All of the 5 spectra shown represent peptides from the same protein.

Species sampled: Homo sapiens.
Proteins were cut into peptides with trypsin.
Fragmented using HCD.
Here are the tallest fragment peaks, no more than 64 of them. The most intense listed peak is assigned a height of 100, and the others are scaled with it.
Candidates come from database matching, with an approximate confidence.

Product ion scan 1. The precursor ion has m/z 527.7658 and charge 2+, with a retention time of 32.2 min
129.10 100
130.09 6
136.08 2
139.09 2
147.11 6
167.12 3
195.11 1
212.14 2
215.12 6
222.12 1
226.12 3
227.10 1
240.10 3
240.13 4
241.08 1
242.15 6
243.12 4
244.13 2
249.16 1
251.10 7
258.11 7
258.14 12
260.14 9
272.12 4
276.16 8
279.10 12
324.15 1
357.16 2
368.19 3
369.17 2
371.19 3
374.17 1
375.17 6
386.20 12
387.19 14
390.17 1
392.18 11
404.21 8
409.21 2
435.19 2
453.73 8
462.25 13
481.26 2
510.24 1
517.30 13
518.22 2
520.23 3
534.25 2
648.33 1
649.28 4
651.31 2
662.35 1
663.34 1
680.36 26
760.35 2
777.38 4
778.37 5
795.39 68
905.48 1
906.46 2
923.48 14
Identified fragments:
129.10  y1-H2O
130.09  y1-NH3
136.08  immonium Y
147.11  y1
240.10  internal QE-H2O
242.15  internal LQ
243.12  b2-NH3
244.13  internal KD
251.10  internal DY-CO
258.11  internal QE
258.14  y2-H2O
260.14  b2
276.16  y2
279.10  internal DY
357.16  b3-H2O
371.19  internal LQE
375.17  b3
386.20  y3-H2O
387.19  y3-NH3
392.18  internal DYL
404.21  y3
453.73  y7-NH3 2+
462.25  y7 2+
517.30  y4
534.25  internal YLQE
651.31  b5
662.35  y5-H2O
663.34  y5-NH3
680.36  y5
777.38  y6-H2O
778.37  y6-NH3
795.39  y6
905.48  y7-H2O
906.46  y7-NH3
923.48  y7
Peptide: MKDYLQEK (99%)

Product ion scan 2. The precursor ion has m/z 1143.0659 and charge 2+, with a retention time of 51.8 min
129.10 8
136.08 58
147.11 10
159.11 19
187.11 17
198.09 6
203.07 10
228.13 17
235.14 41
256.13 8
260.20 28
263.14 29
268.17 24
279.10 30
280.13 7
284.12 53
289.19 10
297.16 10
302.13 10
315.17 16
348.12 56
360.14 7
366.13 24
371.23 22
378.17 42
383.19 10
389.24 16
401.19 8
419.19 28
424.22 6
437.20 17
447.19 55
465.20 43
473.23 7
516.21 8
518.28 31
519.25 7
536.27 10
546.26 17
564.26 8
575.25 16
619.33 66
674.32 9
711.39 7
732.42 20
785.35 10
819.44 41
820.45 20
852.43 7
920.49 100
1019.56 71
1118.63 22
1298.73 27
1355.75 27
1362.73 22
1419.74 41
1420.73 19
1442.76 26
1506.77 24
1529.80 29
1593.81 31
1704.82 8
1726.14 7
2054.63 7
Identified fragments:
129.10  y1-H2O
136.08  immonium Y
147.11  y1
159.11  internal SV-CO
187.11  internal SV
203.07  internal DS
228.13  internal VQ
235.14  a2
260.20  y2
263.14  b2
279.10  internal YD
284.12  internal DSV-H2O
297.16  internal SVQ-H2O
302.13  internal DSV
315.17  internal SVQ
348.12  internal YDS-H2O
360.14  internal TEE
366.13  internal YDS
371.23  y3-H2O
378.17  b3
389.24  y3
437.20  a4
447.19  b4-H2O
465.20  b4
518.28  y4
546.26  b5-H2O
564.26  b5
619.33  y5
674.32  b6-H2O
732.42  y6
819.44  y7
852.43  y16-H2O 2+
920.49  y8
1019.56  y9
1118.63  y10
1298.73  y12-CH4SO
1355.75  y13-CH4SO
1362.73  y12
1419.74  y13
1506.77  y14
1529.80  y15-CH4SO
1593.81  y15
1704.82  y16-NH3
Peptide: VYDSVQSSGPM[Oxidation]VVTSLTEELK (99%)

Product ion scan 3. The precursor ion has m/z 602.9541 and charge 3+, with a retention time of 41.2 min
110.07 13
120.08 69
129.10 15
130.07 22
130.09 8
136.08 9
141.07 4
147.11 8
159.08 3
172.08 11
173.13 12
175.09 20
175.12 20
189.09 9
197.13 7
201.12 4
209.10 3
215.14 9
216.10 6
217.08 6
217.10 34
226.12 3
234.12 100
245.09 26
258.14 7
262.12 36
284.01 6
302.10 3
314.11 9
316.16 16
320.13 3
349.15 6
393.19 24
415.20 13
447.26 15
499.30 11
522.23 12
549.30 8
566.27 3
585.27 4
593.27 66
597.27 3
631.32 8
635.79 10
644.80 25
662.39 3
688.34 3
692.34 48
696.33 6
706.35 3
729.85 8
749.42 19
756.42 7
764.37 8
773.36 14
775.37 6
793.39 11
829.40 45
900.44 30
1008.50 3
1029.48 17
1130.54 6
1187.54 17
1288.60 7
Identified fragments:
110.07  immonium H
120.08  immonium F
141.07  internal TG-H2O
159.08  internal TG
175.12  y1
189.09  internal ES-CO
197.13  internal LT-H2O
209.10  internal AH
215.14  internal LT
217.08  internal ES
234.12  a2
245.09  b2-NH3
258.14  internal SGL
262.12  b2
349.15  b3
393.19  y3
415.20  y7 2+
522.23  y4
585.27  y11-H2O 2+
593.27  y5
635.79  y12-H2O 2+
644.80  y12 2+
692.34  y6
729.85  y14 2+
764.37  y15-H2O 2+
773.36  y15 2+
829.40  y7
900.44  y8
1029.48  y9
1130.54  y10
1187.54  y11
1288.60  y12
Peptide: NFSGLTGTEAHVAESMR (99%)

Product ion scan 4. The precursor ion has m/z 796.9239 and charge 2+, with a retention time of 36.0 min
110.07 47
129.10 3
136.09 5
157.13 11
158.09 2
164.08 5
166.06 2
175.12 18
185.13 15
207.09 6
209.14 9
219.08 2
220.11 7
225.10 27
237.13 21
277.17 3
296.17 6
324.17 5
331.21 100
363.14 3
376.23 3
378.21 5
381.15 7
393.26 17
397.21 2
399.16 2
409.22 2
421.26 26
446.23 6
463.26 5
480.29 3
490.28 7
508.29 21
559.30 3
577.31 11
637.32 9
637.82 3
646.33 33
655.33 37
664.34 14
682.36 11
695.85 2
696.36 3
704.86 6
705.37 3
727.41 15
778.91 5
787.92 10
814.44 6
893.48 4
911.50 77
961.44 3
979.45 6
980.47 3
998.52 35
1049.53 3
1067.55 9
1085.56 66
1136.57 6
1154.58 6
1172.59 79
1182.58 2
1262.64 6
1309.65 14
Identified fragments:
110.07  immonium H
157.13  a2
158.09  y1-NH3
175.12  y1
185.13  b2
207.09  internal HS-H2O
209.14  internal VH-CO
225.10  internal HS
237.13  internal VH
324.17  internal VHS
331.21  y3
393.26  a4
397.21  internal PALN[Deamidated]
399.16  internal HSSS
421.26  b4
446.23  y4
480.29  a5
490.28  b5-H2O
508.29  b5
577.31  b6-H2O
646.33  y13-H2O 2+
655.33  y13 2+
664.34  b7-H2O
682.36  b7
695.85  y14-H2O 2+
696.36  y14-H2O 2+ isotope
704.86  y14 2+
727.41  y7
787.92  precursor-H2O 2+
814.44  y8
893.48  y9-H2O
911.50  y9
998.52  y10
1067.55  y11-H2O
1085.56  y11
1154.58  y12-H2O
1172.59  y12
1262.64  b13
1309.65  y13
Peptide: ALVHSSSPSPALN[Deamidated]GVR (99%)

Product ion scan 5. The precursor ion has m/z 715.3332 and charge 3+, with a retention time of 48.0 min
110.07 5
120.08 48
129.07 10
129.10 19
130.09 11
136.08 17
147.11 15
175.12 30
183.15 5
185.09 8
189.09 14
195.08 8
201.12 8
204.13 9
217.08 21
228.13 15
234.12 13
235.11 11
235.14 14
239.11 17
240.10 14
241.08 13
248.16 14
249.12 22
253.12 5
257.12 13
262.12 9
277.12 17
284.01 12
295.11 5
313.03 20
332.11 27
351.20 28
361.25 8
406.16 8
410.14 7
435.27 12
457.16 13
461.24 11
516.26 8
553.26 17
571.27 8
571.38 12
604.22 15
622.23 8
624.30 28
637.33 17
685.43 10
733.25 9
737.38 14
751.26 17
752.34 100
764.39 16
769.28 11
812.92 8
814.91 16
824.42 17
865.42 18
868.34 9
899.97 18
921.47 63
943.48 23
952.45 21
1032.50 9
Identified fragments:
120.08  immonium F
129.10  y1-H2O
130.09  y1-NH3
147.11  y1
204.13  y2
241.08  b2-H2O
351.20  y3
410.14  internal DFM[Oxidation]
457.16  b4-H2O
461.24  y9 2+
516.26  y10-H2O 2+
553.26  y5
571.27  internal PSLASD
604.22  b5-H2O
622.23  b5
624.30  y6
737.38  y7
751.26  b6-H2O
769.28  b6
824.42  y8
868.34  b7
921.47  y9
1032.50  y10-NH3
Peptide: EETDFM[Oxidation]VVQQPSLASDFGK (99%)

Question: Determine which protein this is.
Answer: Suppressor of cytokine signaling 6 (SOCS6, O14544).

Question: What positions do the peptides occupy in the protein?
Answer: EETDFMVVQQPSLASDFGK (20-38), ALVHSSSPSPALNGVR (157-172), NFSGLTGTEAHVAESMR (325-341), VYDSVQSSGPMVVTSLTEELK (357-377), MKDYLQEK (526-533).

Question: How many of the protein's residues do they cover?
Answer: 81 of 535 amino acid residues (15%).